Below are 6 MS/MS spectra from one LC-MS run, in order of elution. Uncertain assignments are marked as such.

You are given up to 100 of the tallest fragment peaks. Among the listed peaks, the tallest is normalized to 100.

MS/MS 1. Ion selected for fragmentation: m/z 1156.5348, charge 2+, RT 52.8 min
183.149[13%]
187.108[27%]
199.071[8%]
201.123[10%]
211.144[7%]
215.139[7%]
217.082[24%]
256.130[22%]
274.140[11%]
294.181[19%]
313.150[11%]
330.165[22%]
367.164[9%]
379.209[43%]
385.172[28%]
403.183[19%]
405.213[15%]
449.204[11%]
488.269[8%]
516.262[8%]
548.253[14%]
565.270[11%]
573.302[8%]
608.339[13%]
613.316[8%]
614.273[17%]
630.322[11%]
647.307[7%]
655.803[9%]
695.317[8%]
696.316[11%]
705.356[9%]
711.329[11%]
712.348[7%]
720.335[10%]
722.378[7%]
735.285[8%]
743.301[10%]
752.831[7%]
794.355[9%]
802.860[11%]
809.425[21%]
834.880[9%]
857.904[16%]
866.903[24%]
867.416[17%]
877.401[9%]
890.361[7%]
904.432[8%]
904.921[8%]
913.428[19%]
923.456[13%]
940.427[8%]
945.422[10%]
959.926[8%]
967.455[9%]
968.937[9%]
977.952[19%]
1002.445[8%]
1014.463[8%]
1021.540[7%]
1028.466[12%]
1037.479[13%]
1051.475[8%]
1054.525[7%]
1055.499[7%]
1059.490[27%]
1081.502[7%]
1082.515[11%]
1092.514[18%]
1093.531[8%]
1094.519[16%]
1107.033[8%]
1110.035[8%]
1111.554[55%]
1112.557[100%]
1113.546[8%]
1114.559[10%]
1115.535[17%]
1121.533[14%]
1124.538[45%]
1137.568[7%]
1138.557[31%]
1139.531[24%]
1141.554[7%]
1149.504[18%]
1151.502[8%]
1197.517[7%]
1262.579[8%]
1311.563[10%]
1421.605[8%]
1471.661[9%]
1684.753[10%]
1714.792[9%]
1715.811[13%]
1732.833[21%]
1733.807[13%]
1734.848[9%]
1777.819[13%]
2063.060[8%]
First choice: SVSELPIM[Oxidation]HQDWLNGKEFK + a calcium ion in place of two protons (+37.947 Da) (site open) - 90%
Neutral mass: 2311.055 Da
Matched peaks:
| m/z | ion |
|---|---|
| 187.108 | b2 |
| 256.130 | b3-H2O |
| 274.140 | b3 |
| 294.181 | y2 |
| 385.172 | b4-H2O |
| 403.183 | b4 |
| 405.213 | y3-H2O |
| 488.269 | a5 |
| 516.262 | b5 |
| 608.339 | y5 |
| 613.316 | b6 |
| 705.356 | y6-NH3 |
| 711.329 | y11-H2O(2+) |
| 720.335 | y11(2+) |
| 722.378 | y6 |
| 945.422 | b16(2+) |
| 1021.540 | y8 |
| 1121.533 | b10-NH3 |
| 1124.538 | prec-CH4SO(2+) |
| 1138.557 | b10 |
| 1421.605 | y11-H2O |

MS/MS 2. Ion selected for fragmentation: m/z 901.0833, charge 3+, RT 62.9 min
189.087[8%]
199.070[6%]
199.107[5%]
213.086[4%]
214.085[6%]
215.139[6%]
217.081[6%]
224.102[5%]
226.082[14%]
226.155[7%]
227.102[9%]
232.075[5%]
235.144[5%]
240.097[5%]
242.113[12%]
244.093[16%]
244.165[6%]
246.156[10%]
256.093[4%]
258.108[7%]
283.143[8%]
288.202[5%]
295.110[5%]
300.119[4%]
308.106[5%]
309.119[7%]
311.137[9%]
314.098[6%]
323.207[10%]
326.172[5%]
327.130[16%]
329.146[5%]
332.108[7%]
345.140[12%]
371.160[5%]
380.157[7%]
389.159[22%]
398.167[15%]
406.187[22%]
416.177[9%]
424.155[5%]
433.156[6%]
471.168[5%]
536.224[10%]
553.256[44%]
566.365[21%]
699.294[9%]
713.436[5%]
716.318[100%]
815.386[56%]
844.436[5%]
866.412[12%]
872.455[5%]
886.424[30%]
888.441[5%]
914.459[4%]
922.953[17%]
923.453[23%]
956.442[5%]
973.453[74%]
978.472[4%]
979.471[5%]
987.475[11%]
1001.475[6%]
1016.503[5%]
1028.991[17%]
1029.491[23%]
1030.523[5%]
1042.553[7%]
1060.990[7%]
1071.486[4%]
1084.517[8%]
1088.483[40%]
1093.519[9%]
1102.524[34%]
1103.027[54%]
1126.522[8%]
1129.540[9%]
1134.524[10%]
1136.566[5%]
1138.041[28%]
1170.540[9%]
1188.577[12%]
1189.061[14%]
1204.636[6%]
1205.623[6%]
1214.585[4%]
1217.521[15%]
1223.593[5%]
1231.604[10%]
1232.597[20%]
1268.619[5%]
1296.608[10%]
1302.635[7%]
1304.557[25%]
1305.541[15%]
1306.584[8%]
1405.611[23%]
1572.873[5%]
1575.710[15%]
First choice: SSSTAYMQLS[Formyl]SLISEDSAVYFC[Carbamidomethyl]AR - 40%; alternatively SSSTAYMQLSS[Formyl]LISEDSAVYFC[Carbamidomethyl]AR - 40%; alternatively something unlisted - 20%
Positional isomers that this scan does not fully resolve.
Neutral mass: 2700.228 Da
Matched peaks (top candidate):
| m/z | ion |
|---|---|
| 189.087 | internal ST |
| 199.070 | internal SE-H2O |
| 217.081 | internal SE |
| 232.075 | internal C[Carbamidomethyl]A |
| 244.093 | b3-H2O |
| 246.156 | y2 |
| 283.143 | internal YF-CO |
| 295.110 | internal YM |
| 308.106 | internal FC[Carbamidomethyl] |
| 311.137 | internal YF |
| 314.098 | internal SED-H2O |
| 332.108 | internal SED |
| 345.140 | b4-H2O |
| 389.159 | y3-NH3 |
| 406.187 | y3 |
| 416.177 | b5-H2O |
| 471.168 | internal YFC[Carbamidomethyl] |
| 536.224 | y4-NH3 |
| 553.256 | y4 |
| 699.294 | y5-NH3 |
| 716.318 | y5 |
| 815.386 | y6 |
| 886.424 | y7 |
| 973.453 | y8 |
| 987.475 | y17(2+) |
| 1088.483 | y9 |
| 1134.524 | y19(2+) |
| 1217.521 | y10 |
| 1304.557 | y11 |

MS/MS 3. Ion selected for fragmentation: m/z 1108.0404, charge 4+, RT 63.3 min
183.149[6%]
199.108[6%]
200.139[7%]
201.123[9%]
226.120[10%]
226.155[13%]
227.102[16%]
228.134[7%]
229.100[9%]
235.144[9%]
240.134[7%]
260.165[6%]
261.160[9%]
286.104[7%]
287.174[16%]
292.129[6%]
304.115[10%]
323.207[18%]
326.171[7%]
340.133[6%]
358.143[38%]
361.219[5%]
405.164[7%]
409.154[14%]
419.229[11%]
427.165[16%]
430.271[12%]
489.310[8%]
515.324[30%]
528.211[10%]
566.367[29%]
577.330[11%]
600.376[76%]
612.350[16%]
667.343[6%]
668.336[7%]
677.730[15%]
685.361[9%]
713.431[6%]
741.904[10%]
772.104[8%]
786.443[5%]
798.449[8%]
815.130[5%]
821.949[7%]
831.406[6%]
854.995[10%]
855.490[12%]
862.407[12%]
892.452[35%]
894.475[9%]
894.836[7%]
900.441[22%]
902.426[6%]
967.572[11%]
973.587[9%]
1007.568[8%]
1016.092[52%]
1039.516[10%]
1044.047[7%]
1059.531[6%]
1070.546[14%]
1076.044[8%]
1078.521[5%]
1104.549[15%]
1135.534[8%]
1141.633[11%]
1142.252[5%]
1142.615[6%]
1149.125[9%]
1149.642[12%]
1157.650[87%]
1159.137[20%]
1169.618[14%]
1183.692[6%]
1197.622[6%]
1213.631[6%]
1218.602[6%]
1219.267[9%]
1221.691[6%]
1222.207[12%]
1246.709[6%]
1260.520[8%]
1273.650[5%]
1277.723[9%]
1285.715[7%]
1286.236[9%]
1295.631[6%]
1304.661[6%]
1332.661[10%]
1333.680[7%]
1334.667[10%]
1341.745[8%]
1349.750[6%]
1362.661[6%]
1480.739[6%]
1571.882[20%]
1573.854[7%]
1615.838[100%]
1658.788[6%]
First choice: C[Carbamidomethyl]ITSTDIDDDMN[Deamidated]WYQQKPGEPPKLLISEGNTLRPGVPSR - 60%; alternatively C[Carbamidomethyl]ITSTDIDDDMNWYQQKPGEPPKLLISEGNTLRPGVPSR at M+1 - 20%; alternatively C[Carbamidomethyl]ITSTDIDDDMNWYQ[Deamidated]QKPGEPPKLLISEGNTLRPGVPSR - 5%; alternatively something unlisted - 15%
Either deamidation, or the instrument picked a heavier isotope.
Neutral mass: 4428.132 Da
Matched peaks (top candidate):
| m/z | ion |
|---|---|
| 286.104 | internal STD-H2O |
| 304.115 | internal STD |
| 323.207 | internal PPK |
| 405.164 | internal TSTD |
| 577.330 | y11(2+) |
| 612.350 | y6 |
| 677.730 | y19(3+) |
| 685.361 | y13(2+) |
| 741.904 | y14(2+) |
| 772.104 | y22(3+) |
| 798.449 | y15(2+) |
| 854.995 | y16(2+) |
| 855.490 | y16(2+)+i |
| 967.572 | y18(2+) |
| 1007.568 | y19-NH3(2+) |
| 1016.092 | y19(2+) |
| 1149.125 | y22-NH3(2+) |
| 1157.650 | y22(2+) |
| 1221.691 | y23(2+) |
| 1285.715 | y24(2+) |
| 1349.750 | y25(2+) |

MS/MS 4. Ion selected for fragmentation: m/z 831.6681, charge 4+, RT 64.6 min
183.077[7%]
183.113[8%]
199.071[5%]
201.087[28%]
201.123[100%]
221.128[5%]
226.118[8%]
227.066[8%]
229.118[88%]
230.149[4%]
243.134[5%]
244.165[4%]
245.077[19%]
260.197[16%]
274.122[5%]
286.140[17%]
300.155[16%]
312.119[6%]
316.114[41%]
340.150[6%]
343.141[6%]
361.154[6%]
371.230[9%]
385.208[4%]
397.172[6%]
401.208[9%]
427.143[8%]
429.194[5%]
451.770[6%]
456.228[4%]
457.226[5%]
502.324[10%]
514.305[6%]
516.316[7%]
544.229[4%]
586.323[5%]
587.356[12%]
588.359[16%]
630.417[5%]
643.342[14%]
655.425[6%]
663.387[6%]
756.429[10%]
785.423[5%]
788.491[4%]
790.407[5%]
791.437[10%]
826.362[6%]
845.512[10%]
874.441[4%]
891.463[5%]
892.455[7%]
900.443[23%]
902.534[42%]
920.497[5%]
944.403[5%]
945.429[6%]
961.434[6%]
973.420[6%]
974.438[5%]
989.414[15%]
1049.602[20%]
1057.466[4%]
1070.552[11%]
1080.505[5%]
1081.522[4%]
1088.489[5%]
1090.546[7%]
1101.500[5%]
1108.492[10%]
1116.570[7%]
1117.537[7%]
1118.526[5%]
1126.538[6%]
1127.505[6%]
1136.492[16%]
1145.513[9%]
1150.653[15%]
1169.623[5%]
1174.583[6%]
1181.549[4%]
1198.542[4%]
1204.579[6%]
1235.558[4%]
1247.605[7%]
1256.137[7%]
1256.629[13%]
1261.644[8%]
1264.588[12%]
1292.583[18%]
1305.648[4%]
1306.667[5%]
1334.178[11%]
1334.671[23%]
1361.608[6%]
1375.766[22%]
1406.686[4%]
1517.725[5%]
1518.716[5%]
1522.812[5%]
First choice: VEAEDLGVYFC[Carbamidomethyl]SQSTH[Carbamidomethyl]VPPTFGGGTKLEIK - 60%; alternatively something unlisted - 40%
Neutral mass: 3322.643 Da
Matched peaks:
| m/z | ion |
|---|---|
| 201.123 | a2 |
| 229.118 | b2 |
| 260.197 | y2 |
| 286.140 | internal DLG |
| 300.155 | b3 |
| 316.114 | internal AED |
| 371.230 | y3-H2O |
| 385.208 | internal DLGV |
| 429.194 | b4 |
| 451.770 | y9(2+) |
| 502.324 | y4 |
| 544.229 | b5 |
| 630.417 | y5 |
| 788.491 | y7 |
| 845.512 | y8 |
| 902.534 | y9 |
| 1049.602 | y10 |
| 1150.653 | y11 |
| 1174.583 | y21(2+) |
| 1247.605 | y22-NH3(2+) |
| 1256.137 | y22(2+) |
| 1256.629 | y22(2+)+i |
| 1305.648 | y23(2+) |
| 1334.178 | y24(2+) |
| 1334.671 | y24(2+)+i |

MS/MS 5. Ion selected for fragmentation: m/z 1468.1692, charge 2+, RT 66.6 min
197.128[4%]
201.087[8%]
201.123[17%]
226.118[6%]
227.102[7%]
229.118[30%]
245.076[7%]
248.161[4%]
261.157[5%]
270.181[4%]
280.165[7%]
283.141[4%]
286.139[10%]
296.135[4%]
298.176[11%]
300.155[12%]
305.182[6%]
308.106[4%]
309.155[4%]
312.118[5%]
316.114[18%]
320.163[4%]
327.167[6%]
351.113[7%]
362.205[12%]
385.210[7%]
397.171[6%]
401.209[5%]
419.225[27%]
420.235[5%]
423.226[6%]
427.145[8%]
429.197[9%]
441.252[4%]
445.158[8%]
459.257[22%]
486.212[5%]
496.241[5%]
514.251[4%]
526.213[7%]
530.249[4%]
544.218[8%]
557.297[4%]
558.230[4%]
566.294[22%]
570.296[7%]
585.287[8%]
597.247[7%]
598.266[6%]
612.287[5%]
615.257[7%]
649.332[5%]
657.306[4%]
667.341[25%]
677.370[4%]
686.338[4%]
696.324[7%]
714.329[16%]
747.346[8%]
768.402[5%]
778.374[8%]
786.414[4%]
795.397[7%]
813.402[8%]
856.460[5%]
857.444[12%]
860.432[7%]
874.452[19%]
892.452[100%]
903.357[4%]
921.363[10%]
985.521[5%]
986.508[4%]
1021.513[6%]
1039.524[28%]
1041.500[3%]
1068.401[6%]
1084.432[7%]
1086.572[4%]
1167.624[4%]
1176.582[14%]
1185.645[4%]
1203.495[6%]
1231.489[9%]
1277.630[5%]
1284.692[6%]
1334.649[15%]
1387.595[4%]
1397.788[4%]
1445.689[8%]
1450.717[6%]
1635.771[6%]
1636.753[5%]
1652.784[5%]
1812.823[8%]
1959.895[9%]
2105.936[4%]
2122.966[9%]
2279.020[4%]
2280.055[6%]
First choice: MEAEDLGIYFC[Carbamidomethyl]SQTTHVPWTFGGGTK at M+3 - 35%; alternatively MEAEDLGIYFC[Carbamidomethyl]SQ[Deamidated]TTHVPWTFGGGTK at M+2 - 20%; alternatively something unlisted - 45%
Either deamidation, or the instrument picked a heavier isotope.
Neutral mass: 2934.324 Da (M+3 peak)
Matched peaks (top candidate):
| m/z | ion |
|---|---|
| 248.161 | y2 |
| 305.182 | y3 |
| 362.205 | y4 |
| 419.225 | y5 |
| 566.294 | y6 |
| 649.332 | y7-H2O |
| 667.341 | y7 |
| 686.338 | y13-NH3(2+) |

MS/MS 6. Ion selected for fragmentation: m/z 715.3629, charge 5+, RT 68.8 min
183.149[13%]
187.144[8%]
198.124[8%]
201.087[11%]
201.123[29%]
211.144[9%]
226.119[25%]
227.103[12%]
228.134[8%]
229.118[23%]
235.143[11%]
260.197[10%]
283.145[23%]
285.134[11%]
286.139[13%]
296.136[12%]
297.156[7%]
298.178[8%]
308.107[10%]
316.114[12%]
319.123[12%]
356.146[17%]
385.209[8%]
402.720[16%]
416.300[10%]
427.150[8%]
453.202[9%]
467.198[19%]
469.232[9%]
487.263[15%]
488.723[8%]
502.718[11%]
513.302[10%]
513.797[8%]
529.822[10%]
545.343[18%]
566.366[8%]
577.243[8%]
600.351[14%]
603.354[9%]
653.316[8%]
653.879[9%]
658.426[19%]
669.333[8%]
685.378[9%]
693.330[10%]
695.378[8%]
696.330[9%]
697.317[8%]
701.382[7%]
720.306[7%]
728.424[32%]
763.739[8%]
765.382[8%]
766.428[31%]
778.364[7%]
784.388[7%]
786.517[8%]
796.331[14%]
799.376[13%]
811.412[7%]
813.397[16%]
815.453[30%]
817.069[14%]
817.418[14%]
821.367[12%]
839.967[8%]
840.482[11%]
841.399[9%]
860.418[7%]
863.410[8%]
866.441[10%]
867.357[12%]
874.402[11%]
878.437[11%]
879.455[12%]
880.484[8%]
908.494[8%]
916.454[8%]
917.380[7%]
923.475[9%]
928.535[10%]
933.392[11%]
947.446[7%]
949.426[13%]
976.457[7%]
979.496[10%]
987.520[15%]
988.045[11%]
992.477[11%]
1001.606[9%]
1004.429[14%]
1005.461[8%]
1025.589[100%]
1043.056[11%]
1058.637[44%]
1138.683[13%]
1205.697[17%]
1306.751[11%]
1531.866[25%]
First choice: MEAEDLGIYFC[Carbamidomethyl]SQTTHVPWTFGGGTKLEIKR at M+1 - 85%; alternatively something unlisted - 15%
Bond coverage: 8 of 30
Neutral mass: 3571.778 Da (M+1 peak)
Matched peaks:
| m/z | ion |
|---|---|
| 416.300 | y3 |
| 529.822 | y10(2+) |
| 545.343 | y4 |
| 603.354 | y11(2+) |
| 653.879 | y12(2+) |
| 658.426 | y5 |
| 786.517 | y6 |
| 933.392 | b16-H2O(2+) |
| 1001.606 | y9 |
| 1004.429 | b9-H2O |
| 1058.637 | y10 |
| 1205.697 | y11 |
| 1306.751 | y12 |

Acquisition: Enzyme used for proteolysis: trypsin. Instrument: Q Exactive, HCD.